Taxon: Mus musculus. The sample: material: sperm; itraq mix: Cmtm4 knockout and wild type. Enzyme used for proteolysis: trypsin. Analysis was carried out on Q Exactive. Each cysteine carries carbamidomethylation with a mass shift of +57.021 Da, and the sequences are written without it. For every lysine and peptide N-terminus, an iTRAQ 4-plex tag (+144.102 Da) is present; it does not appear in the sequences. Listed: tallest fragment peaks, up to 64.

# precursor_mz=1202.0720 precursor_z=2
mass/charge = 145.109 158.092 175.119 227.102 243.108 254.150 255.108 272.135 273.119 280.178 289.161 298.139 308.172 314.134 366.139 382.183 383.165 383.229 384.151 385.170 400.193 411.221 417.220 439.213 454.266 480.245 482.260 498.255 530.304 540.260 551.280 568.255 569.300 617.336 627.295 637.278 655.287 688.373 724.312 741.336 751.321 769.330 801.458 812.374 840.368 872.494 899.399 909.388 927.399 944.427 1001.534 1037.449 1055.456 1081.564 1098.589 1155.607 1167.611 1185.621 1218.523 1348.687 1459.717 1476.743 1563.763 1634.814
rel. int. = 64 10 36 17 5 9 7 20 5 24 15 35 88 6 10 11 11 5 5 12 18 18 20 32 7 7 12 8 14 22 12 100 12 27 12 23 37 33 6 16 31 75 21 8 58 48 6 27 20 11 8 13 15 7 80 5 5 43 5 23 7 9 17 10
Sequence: YMESNASQYSPEALASIQNR (prob. 99%)
Elemental formula: C99[13C]3H159N28[15N]O36S
Calculated monoisotopic mass: 2402.1294 Da
Precursor error: +0.0 ppm
Share of listed intensity explained: 91%
Bonds covered: 19 of 19
Protein match: EF-hand domain-containing protein 1 (Efhc1, Q9D9T8)
Location: 515-534
Residues the ladder does not order: none
Explained peaks: [(568.255, "b3"), (308.172, "b1"), (1098.589, "y10"), (769.330, "b5"), (145.109, "cleaved tag"), (840.368, "b6"), (872.494, "y8"), (1185.621, "y11"), (655.287, "b4"), (175.119, "y1"), (298.139, "int PEA"), (688.373, "y6"), (439.213, "b2"), (751.321, "b5-H2O"), (909.388, "b7-H2O"), (617.336, "y5"), (280.178, "a1"), (1348.687, "y12"), (637.278, "b4-H2O"), (540.260, "a3"), (801.458, "y7"), (417.220, "y3"), (927.399, "b7"), (272.135, "y2-NH3"), (411.221, "a2"), (400.193, "y3-NH3"), (227.102, "int PE"), (1563.763, "y14"), (741.336, "a5"), (1055.456, "b8"), (289.161, "y2"), (530.304, "y4"), (1037.449, "b8-H2O"), (482.260, "int PEALA"), (627.295, "a4"), (385.170, "int SPEA"), (1634.814, "y15"), (158.092, "y1-NH3"), (1476.743, "y13"), (812.374, "a6"), (1001.534, "y9"), (1081.564, "y10-NH3"), (255.108, "int SNA-H2O"), (1459.717, "y13-NH3"), (899.399, "a7"), (314.134, "int SPE"), (273.119, "int SNA"), (243.108, "int QN"), (1218.523, "b9"), (1167.611, "y11-H2O")]